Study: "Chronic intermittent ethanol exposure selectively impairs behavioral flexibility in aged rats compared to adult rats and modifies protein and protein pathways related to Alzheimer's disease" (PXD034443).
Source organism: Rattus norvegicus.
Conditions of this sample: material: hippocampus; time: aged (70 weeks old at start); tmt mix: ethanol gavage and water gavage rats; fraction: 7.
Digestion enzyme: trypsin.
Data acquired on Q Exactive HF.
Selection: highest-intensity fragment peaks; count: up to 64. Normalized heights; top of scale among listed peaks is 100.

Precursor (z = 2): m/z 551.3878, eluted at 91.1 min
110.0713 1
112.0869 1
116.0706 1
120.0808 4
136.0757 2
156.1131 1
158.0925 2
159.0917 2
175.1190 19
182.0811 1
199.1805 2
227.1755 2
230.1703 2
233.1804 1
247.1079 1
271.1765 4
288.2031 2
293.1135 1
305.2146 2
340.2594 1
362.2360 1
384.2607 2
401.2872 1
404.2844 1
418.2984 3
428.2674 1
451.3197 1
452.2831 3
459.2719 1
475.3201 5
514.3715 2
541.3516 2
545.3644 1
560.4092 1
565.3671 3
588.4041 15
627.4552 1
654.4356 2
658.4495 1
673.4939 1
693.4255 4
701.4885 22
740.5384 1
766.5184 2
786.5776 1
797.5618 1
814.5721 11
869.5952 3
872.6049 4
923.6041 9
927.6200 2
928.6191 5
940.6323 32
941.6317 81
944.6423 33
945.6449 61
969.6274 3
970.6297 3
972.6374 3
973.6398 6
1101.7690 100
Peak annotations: y1+ +R = 175.1190; y2+ +L = 288.2031; y3+ +L = 401.2872; y4+ +L = 514.3715; y5+ +L = 627.4552; y6+ +L = 740.5384; b1+ +[TMTpro]-G = 362.2360; b2+ +L = 475.3201; b3+ +L = 588.4041; b4+ +L = 701.4885; b5+ +L = 814.5721; y1-NH3+ = 158.0925; y2-NH3+ = 271.1765; y3-NH3+ = 384.2607; a3+ = 560.4092; a4+ = 673.4939; a5+ = 786.5776; prec+ = 1101.7690; imm R-NH3 = 112.0869; intact tag = 305.2146
Rank 1: [TMTpro]-GLLLLLR
Chance of being right: 0.80
Alternative assignments: [TMTpro]-GLLLLIR [0.10]; [TMTpro]-GLLILLR [0.10]
Mass alone cannot separate the I and L versions.